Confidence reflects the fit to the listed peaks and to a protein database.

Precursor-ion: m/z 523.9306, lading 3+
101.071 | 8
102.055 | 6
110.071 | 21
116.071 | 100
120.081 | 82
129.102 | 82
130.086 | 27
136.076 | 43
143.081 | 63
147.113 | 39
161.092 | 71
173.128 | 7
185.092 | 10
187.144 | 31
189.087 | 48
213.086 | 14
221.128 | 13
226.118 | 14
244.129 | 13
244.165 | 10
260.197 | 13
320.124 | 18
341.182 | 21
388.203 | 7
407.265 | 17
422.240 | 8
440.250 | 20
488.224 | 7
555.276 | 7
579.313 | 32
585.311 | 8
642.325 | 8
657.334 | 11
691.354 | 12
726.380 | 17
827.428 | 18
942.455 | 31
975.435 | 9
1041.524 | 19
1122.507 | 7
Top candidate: STPDKVDTFGDFIK
Confidence: near certain, 99%
Error: -1.4 ppm
Bond coverage: 10 of 13
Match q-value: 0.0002
Source protein: LD37276p (CG5995, Q9I7H8)
Residues: 251-264
Precursor neutral mass: 1568.770 Da
Residues whose order the peaks leave open: S1-T2, P3-D4, G10-D11
Ions assigned:
m/z 147.113: y1
m/z 260.197: y2
m/z 407.265: y3
m/z 579.313: y5
m/z 726.380: y6
m/z 827.428: y7
m/z 942.455: y8
m/z 1041.524: y9
m/z 585.311: y10^2
m/z 691.354: y12^2
m/z 189.087: b2
m/z 129.102: y1-18
m/z 130.086: y1-17
m/z 161.092: a2
m/z 185.092: int(PD-28)
m/z 213.086: int(PD)
m/z 244.129: int(DK)
m/z 320.124: int(FGD)
m/z 341.182: int(PDK)
m/z 440.250: int(PDKV)
m/z 555.276: int(PDKVD)
m/z 120.081: immonium F

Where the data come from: The material is from Drosophila melanogaster. The peptides come from proteins digested with trypsin. Mass spectrometer Q Exactive, fragmentation HCD.